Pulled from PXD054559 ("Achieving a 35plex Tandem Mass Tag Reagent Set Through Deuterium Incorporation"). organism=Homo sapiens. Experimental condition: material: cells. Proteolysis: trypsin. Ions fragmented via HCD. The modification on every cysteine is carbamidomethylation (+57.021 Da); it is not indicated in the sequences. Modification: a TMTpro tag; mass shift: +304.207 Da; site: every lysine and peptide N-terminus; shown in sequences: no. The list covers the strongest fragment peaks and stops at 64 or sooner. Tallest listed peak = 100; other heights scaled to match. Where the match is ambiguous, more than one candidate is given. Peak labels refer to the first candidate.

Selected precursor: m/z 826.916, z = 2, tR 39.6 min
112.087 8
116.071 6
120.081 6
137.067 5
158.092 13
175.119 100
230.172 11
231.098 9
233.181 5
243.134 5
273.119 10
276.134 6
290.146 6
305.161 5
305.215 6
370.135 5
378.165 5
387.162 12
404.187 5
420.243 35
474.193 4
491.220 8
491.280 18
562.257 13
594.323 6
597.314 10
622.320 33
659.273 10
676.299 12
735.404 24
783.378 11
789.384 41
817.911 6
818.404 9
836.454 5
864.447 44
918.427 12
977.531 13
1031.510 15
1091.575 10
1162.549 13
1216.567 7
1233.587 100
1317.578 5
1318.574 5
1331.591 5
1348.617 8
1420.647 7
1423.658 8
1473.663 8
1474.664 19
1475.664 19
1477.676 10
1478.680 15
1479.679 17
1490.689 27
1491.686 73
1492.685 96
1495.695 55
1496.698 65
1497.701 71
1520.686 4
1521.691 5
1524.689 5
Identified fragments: y1 (175.119) | y2 (290.146) | y3 (404.187) | y4 (491.220) | y5 (562.257) | y6 (676.299) | y7 (789.384) | y8 (918.427) | y9 (1031.510) | y10 (1162.549) | y11 (1233.587) | b1 (420.243) | b2 (491.280) | b3 (622.320) | b4 (735.404) | b5 (864.447) | b6 (977.531) | b7 (1091.575) | y1-NH3 (158.092) | y2-NH3 (273.119) | y3-NH3 (387.162) | y4-NH3 (474.193) | y6-NH3 (659.273) | y11-NH3 (1216.567) | a3 (594.323) | a5 (836.454) | parent-H2O++ (817.911) | parent-NH3++ (818.404) | internal LE (243.134) | immonium R-NH3 (112.087) | cleaved tag (305.215)
Leading candidate: DAMLELNASNDR (prob. 0.99)
Modified residues: only the fixed ones
Backbone bonds with an ion: 11 of 11
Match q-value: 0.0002
Source protein: Replication factor C subunit 2 (RFC2, P35250)
Location: 100-111
Measured neutral mass: 1651.817 Da
Order not shown by the fragments: none